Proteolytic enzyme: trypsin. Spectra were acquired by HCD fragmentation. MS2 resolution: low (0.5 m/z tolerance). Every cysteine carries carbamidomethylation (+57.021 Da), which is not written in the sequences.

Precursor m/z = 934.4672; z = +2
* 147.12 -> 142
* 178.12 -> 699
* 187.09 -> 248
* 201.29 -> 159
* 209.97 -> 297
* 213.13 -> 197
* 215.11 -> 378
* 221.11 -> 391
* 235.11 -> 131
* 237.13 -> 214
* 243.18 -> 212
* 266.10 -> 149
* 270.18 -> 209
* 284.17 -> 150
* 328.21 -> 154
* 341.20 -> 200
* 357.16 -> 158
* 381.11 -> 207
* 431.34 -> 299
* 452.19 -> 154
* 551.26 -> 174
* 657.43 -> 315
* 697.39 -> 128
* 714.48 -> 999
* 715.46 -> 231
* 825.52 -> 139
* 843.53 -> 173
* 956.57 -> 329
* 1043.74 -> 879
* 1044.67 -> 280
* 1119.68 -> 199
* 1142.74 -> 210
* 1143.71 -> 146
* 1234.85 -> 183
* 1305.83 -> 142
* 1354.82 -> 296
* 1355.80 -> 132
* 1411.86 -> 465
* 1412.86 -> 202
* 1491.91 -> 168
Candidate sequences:
1) VDIEGPDVSLEGPEGNLK - almost certain
Formula: C80H130N20O31; Precursor mass error: -0.7 ppm; Matched intensity: 60%; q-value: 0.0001; Neutral mass: 1866.920 Da
Identified fragments:
y1 +K	147.12
y4 +GNL	431.34
y6 +PE	657.43
y7 +G	714.48
y8 +E	843.53
y9 +L	956.57
y10 +S	1043.74
y11 +V	1142.74
y13 +PD	1354.82
y14 +G	1411.86
b2 +VD	215.11
b3 +I	328.21
b8	825.52
y2-NH3	243.18
a2	187.09
y7-NH3 or y14-H2O++	697.39
y7 13C	715.46
y10 13C	1044.67
y11 13C	1143.71
y13 13C	1355.80
y14 13C	1412.86